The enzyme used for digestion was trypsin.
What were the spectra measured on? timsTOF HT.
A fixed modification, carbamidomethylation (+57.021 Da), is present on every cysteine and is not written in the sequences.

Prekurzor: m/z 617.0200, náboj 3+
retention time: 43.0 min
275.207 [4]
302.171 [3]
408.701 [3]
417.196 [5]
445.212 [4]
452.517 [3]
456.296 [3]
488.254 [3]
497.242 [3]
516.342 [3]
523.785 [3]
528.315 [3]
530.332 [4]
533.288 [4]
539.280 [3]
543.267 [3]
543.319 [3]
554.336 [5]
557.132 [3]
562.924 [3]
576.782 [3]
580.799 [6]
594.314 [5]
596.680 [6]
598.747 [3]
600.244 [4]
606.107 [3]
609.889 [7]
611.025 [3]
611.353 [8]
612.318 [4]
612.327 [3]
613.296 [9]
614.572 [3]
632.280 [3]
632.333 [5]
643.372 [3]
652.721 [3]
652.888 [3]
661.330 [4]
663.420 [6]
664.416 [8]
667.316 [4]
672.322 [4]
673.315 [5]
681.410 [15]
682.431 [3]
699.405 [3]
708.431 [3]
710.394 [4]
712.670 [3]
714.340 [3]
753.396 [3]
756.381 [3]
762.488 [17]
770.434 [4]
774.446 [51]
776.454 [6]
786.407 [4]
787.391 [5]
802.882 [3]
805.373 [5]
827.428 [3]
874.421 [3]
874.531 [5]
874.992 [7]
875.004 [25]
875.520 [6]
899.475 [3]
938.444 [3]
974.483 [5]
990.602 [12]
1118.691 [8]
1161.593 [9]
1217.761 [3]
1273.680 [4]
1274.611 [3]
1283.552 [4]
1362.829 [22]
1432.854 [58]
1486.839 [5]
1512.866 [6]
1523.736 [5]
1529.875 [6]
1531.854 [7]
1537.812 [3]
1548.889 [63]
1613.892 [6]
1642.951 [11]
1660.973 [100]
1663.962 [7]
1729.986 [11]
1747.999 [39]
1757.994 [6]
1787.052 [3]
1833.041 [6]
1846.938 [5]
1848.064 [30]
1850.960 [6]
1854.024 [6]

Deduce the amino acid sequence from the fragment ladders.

Converting the precursor at m/z 617.0200 (3+) to neutral mass gives 1848.038 Da.

The y series is read from the C-terminus and starts from water plus a proton (19.018):
y2 275.207: +256.189 = perhaps K + K
y4 516.342: +241.135 = a gap that could be L/I + Q
y5 663.420: +147.078 = F
y6 762.488: +99.068 = V
y8 990.602: +228.114 = a gap that could be D + L/I, or E + V
y9 1118.691: +128.089 = K
y10 1217.761: +99.070 = V
y(n) 1432.854: +215.093 = a gap that could be N + T, or Q + S
y(n) 1660.973: +228.119 = a gap that could be D + L/I, or E + V
y(n) 1747.999: +87.026 = S
Subtracting the last y ion from MH+: 101.05 = T

The b series goes from the N-terminus, and its starting value is a proton (1.007):
b(n) 302.171: +301.164 = an unread stretch
b(n) 417.196: +115.025 = D
b(n) 632.280: +215.084 = a gap that could be N + T, or Q + S
b(n) 974.483: +342.203 = an unread stretch

Given the precursor mass, the b ion at 302.171 and the y ion at 1660.973 break bonds that are 113.09 apart: L/I
Given the precursor mass, the b ion at 974.483 and the y ion at 990.602 break bonds that are 115.03 apart: D
Given the precursor mass, the b ion at 974.483 and the y ion at 762.488 break bonds that are 113.08 apart: L/I

Together the steps give TSLD(215.084 Da)VKDLVF(241.135 Da)(256.189 Da), with each open stretch written as its mass. L is written for L/I.

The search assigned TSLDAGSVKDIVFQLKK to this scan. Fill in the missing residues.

215.084: AGS, 215.091 by calculation
241.135: QL, 241.143 by calculation
256.189: KK, 256.190 by calculation
Peptide mass: 1848.036 Da (calculated).

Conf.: 99%
Labelled peaks:
y15	1660.97
y13	1432.85
y14^2	774.45
y16	1748.00
y6	762.49
y12^2	681.41
y8	990.60
y16-H2O	1729.99
y15-H2O	1642.95
y9	1118.69
precursor-NH3^3	611.35
y14-H2O	1529.88
y5	663.42
b10	974.48
b4	417.20
y2	275.21
y13-NH3^2	708.43
b7	632.28
precursor-H2O^3	611.03
y11^2	652.89
y4	516.34
y10	1217.76
b3	302.17